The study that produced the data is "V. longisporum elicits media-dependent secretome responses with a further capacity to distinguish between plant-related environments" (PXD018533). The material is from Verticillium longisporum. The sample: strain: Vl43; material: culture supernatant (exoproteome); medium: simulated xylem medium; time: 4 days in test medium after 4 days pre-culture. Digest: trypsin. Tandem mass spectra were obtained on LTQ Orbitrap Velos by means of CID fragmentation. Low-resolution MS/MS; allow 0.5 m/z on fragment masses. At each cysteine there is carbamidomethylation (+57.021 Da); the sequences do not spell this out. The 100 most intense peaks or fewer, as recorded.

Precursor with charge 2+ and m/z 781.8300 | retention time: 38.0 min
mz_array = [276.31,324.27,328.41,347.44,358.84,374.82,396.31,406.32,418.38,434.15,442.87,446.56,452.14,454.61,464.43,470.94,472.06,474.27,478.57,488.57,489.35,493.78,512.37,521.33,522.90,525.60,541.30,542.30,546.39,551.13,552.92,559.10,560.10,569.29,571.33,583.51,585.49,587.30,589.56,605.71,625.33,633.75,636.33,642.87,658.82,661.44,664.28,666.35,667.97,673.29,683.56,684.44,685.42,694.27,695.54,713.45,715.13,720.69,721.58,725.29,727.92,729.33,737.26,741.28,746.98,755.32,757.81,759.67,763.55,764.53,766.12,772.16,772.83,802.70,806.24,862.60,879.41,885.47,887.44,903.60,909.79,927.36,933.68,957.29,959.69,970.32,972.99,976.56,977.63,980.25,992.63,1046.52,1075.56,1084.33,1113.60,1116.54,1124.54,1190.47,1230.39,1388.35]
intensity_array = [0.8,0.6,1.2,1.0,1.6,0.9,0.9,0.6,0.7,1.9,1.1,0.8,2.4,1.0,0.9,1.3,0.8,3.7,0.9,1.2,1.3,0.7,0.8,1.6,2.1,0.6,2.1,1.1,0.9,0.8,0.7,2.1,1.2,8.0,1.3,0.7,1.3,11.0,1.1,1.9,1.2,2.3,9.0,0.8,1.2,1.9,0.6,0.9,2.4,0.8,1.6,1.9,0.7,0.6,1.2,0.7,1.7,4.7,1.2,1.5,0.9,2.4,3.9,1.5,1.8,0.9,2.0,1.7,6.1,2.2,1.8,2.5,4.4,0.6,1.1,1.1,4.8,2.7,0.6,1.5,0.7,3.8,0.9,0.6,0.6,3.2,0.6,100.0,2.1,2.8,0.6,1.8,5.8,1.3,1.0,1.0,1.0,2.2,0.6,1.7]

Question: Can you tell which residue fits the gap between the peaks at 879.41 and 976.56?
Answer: They sit 97.15 apart, and that matches proline (P) (residue mass 97.05).

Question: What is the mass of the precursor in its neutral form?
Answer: 1561.645 Da; that is (m/z − 1.00728) times 2.

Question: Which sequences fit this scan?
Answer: LDGSDVPGWDCGER [99%]

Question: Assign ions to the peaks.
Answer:
636.33 → y5
879.41 → y7 +GW
976.56 → y8 +P
1075.56 → y9 +V
1190.47 → y10 +D
667.97 → y12++ +GS
587.30 → b6
927.36 → b9 +PGW
569.29 → b6-H2O
772.83 → precursor-H2O++
977.63 → y8 isotope

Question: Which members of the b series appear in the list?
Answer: b6 and b9.

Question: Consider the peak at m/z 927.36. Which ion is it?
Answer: Assignment for m/z 927.36: b9, i.e. the first 9 residues (LDGSDVPGW), charge 1+.